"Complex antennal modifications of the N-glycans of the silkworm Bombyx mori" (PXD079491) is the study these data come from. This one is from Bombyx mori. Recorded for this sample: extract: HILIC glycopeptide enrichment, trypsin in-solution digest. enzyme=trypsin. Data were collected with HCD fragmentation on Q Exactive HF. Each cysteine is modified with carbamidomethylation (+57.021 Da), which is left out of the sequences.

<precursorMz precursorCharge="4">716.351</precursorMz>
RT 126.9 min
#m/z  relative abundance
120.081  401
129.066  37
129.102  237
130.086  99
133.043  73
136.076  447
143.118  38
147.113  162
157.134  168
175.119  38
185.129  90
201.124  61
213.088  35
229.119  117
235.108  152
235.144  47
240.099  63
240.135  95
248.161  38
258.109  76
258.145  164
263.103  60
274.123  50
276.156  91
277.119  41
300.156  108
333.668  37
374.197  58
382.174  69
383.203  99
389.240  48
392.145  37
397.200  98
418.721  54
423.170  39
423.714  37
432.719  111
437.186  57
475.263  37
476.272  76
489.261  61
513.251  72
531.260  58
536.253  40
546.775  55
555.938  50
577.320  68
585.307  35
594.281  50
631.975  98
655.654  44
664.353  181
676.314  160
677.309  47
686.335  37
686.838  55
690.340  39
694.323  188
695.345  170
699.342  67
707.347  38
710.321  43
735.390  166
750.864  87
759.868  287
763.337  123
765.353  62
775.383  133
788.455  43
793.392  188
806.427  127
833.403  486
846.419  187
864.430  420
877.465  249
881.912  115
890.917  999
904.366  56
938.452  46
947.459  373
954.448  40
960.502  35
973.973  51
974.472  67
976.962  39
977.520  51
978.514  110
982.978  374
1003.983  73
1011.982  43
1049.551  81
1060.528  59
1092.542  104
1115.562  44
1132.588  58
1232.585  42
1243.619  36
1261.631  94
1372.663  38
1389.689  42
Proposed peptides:
1) EKLCYVALDFEQEMQTAAASTSLEK: 99%
Modified residues: only the fixed ones; Monoisotopic mass: 2861.3463 Da; Backbone bonds with an ion: 17 of 24; Residues whose order the peaks leave open: E1-K2, L3-C4, F10-Q15
Explained peaks: [(136.076, "imm. Y"), (864.430, "b7"), (120.081, "imm. F"), (877.465, "y9"), (129.102, "y1-H2O"), (694.323, "b5"), (793.392, "b6"), (846.419, "b7-H2O"), (664.353, "y6"), (157.134, "int. AL-CO"), (735.390, "y7"), (258.145, "b2"), (147.113, "y1"), (676.314, "b5-H2O"), (235.108, "int. DF-CO"), (775.383, "b6-H2O"), (806.427, "y8"), (229.119, "int. LD"), (432.719, "b7 2+"), (978.514, "y10"), (300.156, "int. ALD"), (1092.542, "b9"), (130.086, "y1-NH3"), (397.200, "b6 2+"), (240.135, "b2-H2O"), (276.156, "y2"), (185.129, "int. AL"), (258.109, "int. EQ"), (476.272, "y4"), (133.043, "imm. C(cam)"), (513.251, "b4-H2O"), (577.320, "y5"), (240.099, "int. EQ-H2O"), (201.124, "int. SL"), (489.261, "b8 2+"), (263.103, "int. DF"), (531.260, "b4"), (437.186, "int. LCY"), (546.775, "b9 2+"), (977.520, "b8"), (274.123, "int. LC"), (389.240, "y3"), (277.119, "int. FE"), (536.253, "int. LCYV"), (423.170, "int. CYV"), (392.145, "int. DFE"), (423.714, "b7-H2O 2+")]